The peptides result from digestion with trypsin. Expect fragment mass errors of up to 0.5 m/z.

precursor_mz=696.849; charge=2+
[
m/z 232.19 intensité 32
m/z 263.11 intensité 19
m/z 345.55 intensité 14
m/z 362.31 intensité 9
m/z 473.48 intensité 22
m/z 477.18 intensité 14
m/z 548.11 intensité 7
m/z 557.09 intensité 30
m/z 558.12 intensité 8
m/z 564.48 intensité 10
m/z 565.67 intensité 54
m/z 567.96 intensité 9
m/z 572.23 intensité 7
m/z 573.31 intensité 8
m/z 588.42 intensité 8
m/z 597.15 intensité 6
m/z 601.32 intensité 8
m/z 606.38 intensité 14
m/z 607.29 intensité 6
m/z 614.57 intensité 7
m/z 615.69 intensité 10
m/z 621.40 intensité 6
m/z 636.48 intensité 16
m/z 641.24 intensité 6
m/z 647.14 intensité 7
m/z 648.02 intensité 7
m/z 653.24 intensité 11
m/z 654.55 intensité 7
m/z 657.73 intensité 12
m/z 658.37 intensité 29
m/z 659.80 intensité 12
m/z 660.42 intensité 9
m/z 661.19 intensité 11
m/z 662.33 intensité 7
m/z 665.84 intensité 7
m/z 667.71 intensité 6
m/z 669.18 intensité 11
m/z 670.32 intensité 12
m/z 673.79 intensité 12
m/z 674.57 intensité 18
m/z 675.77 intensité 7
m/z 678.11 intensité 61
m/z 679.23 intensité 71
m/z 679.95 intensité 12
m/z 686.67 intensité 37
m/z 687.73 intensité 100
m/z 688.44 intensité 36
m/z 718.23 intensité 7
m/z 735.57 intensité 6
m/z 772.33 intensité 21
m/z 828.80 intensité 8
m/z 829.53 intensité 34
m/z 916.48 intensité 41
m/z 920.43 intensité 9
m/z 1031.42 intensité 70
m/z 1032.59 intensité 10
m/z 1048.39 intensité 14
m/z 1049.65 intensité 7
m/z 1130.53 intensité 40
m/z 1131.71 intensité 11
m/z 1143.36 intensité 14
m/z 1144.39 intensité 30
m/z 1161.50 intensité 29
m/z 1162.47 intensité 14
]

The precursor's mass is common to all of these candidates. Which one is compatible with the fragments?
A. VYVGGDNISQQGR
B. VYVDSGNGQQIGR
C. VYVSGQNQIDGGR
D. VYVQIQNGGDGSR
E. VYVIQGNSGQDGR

Choose B, VYVDSGNGQQIGR.

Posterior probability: 99%
Annotation:
precursor-H2O^2 687.73
y(10) 1031.42
y(11)^2 565.67
y(9) 916.48
y(11) 1130.53
y(8) 829.53
y(2) 232.19
y(6) 658.37
b(11) 1161.50
y(7) 772.33
b(2) 263.11
b(4) 477.18
b(10) 1048.39
b(11)+i 1162.47
y(11)+i 1131.71
y(10)+i 1032.59
b(3) 362.31
b(9) 920.43
y(5) 601.32
b(7)-NH3 718.23
y(6)-NH3 641.24
b(6) 621.40